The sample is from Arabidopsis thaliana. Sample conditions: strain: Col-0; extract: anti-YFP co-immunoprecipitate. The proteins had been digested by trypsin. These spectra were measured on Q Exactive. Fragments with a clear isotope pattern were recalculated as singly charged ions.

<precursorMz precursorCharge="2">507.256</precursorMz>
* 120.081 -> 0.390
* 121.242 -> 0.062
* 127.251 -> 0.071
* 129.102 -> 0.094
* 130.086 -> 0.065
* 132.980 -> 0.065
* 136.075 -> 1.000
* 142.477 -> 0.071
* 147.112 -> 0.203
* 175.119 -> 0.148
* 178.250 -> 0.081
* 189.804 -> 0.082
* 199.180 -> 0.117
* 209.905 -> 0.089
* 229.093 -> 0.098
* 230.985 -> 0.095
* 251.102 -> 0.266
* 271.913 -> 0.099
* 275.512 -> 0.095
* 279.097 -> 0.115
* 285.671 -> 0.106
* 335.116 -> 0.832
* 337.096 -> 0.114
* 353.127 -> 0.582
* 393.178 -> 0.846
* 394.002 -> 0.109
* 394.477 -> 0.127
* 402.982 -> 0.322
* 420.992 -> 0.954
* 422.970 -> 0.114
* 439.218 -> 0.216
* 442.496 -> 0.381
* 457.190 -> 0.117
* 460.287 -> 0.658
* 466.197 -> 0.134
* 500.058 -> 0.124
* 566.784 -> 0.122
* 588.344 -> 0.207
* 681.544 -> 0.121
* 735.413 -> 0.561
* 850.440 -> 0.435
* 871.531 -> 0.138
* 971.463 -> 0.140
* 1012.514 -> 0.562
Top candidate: YDFQTAIR
Reliability: very strong, 99%
Modifications: none | Share of listed intensity explained: 34% | Cleavages seen: 5 of 7 | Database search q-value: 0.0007
What each peak is:
mz,ion
136.08,Imm-Y
460.29,y4
735.41,y6
850.44,y7
120.08,Imm-F
251.10,a2
588.34,y5
175.12,y1
279.10,b2
285.67,y5-H2O++